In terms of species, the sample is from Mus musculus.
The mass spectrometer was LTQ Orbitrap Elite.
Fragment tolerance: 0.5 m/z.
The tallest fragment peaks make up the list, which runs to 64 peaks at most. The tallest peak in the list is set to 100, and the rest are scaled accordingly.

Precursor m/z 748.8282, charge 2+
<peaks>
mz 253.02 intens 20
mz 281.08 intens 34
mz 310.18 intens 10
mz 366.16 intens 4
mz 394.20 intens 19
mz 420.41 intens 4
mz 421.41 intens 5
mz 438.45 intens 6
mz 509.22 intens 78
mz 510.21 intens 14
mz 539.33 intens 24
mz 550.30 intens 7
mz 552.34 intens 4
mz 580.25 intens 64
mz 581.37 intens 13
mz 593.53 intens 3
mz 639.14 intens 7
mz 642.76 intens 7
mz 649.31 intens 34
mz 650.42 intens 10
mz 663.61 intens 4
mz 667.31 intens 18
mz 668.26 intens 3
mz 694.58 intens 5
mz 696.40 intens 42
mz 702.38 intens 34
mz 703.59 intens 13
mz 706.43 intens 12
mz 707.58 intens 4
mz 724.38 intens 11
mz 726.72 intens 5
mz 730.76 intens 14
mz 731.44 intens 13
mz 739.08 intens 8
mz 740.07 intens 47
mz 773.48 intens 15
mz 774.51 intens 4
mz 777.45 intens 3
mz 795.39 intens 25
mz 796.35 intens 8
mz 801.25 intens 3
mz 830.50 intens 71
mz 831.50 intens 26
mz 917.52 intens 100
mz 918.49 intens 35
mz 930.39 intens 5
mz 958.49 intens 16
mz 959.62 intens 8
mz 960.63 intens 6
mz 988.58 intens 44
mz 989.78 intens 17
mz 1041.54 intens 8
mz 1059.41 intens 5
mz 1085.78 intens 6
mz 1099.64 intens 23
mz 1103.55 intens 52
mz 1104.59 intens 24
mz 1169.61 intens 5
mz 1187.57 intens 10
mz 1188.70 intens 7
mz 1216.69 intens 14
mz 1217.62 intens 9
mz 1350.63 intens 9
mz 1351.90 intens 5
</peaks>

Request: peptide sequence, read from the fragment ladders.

Converting the precursor at m/z 748.8282 (2+) to neutral mass gives 1495.642 Da.

Beginning at water plus a proton (19.018), read the y ions from the C-terminus:
y2 310.18: +291.16 = a gap that may be C(+57.02) + M, or K/Q + Y (this step gives no order)
y3 438.45: +128.27 = K/Q
y4 539.33: +100.88 = T
y5 702.38: +163.05 = Y
y6 773.48: +71.10 = A
y7 830.50: +57.02 = G
y8 917.52: +87.02 = S
y9 988.58: +71.06 = A
y10 1103.55: +114.97 = D
y11 1216.69: +113.14 = L/I
The last y ion falls 279.96 short of MH+, which corresponds to an unresolved gap

b-ion ladder, read starting at the N-terminus, from a single proton (1.007):
b? 281.08: +280.07 = an unresolved gap
b? 394.20: +113.12 = L/I
b? 509.22: +115.02 = D
b? 580.25: +71.03 = A
b? 667.31: +87.06 = S
b? 724.38: +57.07 = G
b? 795.39: +71.01 = A
b? 958.49: +163.10 = Y
b? 1059.41: +100.92 = T
b? 1187.57: +128.16 = K/Q
b? 1350.63: +163.06 = Y
Final b -> MH+ less water: 128.01 = K/Q

Together the steps give [280.07 Da]LDASGAYT(K/Q)Y(K/Q), with each open stretch written as its mass. Any L could be I.

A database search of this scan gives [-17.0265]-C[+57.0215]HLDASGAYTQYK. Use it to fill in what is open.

- [-17.0265]-C[+57.0215]H: calculated 280.063, observed 280.07
The peptide's calculated mass is 1495.640 Da.

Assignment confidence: high
Fragment ions: 253.02 (a2), 281.08 (b2), 310.18 (y2), 366.16 (a3), 394.20 (b3), 420.41 (y3-H2O), 421.41 (y3-NH3), 438.45 (y3), 509.22 (b4), 510.21 (b4 M+1), 539.33 (y4), 580.25 (b5), 581.37 (b5 M+1), 649.31 (b6-H2O), 650.42 (b6-H2O M+1), 667.31 (b6), 668.26 (b6 M+1), 702.38 (y5), 724.38 (b7), 740.07 (precursor-H2O++), 773.48 (y6), 774.51 (y6 M+1), 777.45 (b8-H2O), 795.39 (b8), 796.35 (b8 M+1), 830.50 (y7), 831.50 (y7 M+1), 917.52 (y8), 918.49 (y8 M+1), 930.39 (a9), 958.49 (b9), 959.62 (b9 M+1), 988.58 (y9), 989.78 (y9 M+1), 1041.54 (b10-H2O), 1059.41 (b10), 1103.55 (y10), 1104.59 (y10 M+1), 1169.61 (b11-H2O), 1187.57 (b11), 1188.70 (b11 M+1), 1216.69 (y11), 1217.62 (y11 M+1), 1350.63 (b12)